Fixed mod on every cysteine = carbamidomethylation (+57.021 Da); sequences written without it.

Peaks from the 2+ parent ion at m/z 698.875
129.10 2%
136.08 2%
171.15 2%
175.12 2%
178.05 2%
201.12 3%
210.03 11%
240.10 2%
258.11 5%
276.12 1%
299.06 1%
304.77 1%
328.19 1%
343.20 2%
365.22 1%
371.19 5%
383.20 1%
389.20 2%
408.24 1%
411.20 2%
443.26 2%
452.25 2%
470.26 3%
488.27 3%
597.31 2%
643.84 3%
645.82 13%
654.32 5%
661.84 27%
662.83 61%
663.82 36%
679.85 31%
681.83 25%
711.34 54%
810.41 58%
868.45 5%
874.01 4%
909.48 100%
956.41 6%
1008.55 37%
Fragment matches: 175.12 y1, 654.32 y6, 711.34 y7, 810.41 y8, 909.48 y9, 1008.55 y10, 276.12 b3, 389.20 b4, 488.27 b5, 258.11 b3-H2O, 371.19 b4-H2O, 470.26 b5-H2O, 201.12 int. SL, 343.20 int. VVGS, 136.08 Y immonium
Shortlist:
- TSSLVVVGSYTAGR (confidence 99%)
Backbone bonds with an ion: 7 of 13; Protein: Reticulon-like protein (CHLRE_06g308950v5, A0A2K3DRI8); Position in protein: 126-139; Precursor neutral mass: 1395.735 Da

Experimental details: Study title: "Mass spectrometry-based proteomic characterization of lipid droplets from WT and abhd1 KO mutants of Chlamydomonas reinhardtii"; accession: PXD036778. Biological source: Chlamydomonas reinhardtii. The enzyme used for digestion was trypsin. Spectrometer: Q Exactive HF.